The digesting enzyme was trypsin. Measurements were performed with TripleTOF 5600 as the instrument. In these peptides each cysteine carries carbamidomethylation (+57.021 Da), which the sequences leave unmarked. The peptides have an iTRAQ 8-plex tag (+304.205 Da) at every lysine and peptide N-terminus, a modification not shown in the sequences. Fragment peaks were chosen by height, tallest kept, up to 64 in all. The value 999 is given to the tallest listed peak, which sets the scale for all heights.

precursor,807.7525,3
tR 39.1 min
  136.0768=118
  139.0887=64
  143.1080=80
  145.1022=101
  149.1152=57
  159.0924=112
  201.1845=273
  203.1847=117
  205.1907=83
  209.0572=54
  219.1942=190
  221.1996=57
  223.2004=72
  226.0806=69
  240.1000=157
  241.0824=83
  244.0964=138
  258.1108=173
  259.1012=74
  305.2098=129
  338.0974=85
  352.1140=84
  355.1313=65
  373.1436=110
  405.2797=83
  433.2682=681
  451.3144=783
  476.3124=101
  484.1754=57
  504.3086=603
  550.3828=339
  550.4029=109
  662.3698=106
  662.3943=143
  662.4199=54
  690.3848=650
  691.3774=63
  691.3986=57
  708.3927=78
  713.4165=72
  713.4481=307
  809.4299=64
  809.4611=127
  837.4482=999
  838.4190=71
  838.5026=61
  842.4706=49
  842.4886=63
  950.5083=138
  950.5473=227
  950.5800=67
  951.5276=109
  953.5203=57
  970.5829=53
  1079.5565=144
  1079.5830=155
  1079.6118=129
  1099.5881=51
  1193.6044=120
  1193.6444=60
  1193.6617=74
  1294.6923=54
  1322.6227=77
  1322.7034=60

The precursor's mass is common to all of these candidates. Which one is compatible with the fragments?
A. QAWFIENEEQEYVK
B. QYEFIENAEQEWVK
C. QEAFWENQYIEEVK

Candidate A: QAWFIENEEQEYVK.

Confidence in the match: 0.99
Labelled peaks: {"451.3144": "y1", "550.3828": "y2", "713.4481": "y3", "842.4886": "y4", "1099.5881": "y6", "433.2682": "b1", "504.3086": "b2", "690.3848": "b3", "837.4482": "b4", "950.5473": "b5", "1079.5830": "b6", "1193.6444": "b7", "953.5203": "y5-NH3", "405.2797": "a1", "476.3124": "a2", "662.3943": "a3", "809.4611": "a4", "136.0768": "Imm-Y", "159.0924": "Imm-W", "305.2098": "cleaved tag"}